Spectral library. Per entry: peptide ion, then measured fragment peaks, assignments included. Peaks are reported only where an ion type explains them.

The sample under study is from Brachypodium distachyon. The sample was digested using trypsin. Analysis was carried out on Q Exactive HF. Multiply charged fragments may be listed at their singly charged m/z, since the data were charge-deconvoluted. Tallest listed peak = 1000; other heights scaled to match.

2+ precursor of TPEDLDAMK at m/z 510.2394
'129.102' '1000' y1-H2O
'147.113' '914' y1
'918.421' '772' y8
'821.370' '745' y7
'130.086' '527' y1-NH3
'199.108' '503' b2
'171.113' '498' a2
'692.328' '458' y6
'349.191' '373' y3
'577.298' '234' y5
'227.102' '232' internal-PE
'342.131' '208' internal-PED
'278.153' '200' y2
'570.239' '151' internal-PEDLD
'464.217' '147' y4
'803.357' '121' y7-H2O
'201.123' '90' internal-DL-CO
'443.179' '70' b4
'415.184' '65' a4
'181.097' '56' b2-H2O
'344.147' '53' internal-DLD
'300.157' '51' a3
'229.117' '49' internal-DL
Confidence: 99%

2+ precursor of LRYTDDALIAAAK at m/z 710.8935
'1420.773' '1000' precursor
'129.102' '218' y1-H2O
'948.482' '207' b8
'147.113' '129' y1
'218.150' '90' y2
'1061.567' '87' b9
'360.224' '74' y4
'136.076' '62' imm. Y
'289.188' '58' y3
'835.396' '57' b7
'1132.599' '57' b10
'130.087' '52' y1-NH3
'214.119' '48' internal-AAA
'418.207' '36' b7++
'1203.638' '34' b11
'649.333' '31' b5
'474.743' '30' b8++
'764.351' '29' b6
'253.166' '25' b2-NH3
'1274.684' '24' b12
'200.140' '22' y2-H2O
'1033.571' '15' a9
'1246.682' '12' a12
'473.311' '12' y5
Confidence: 99%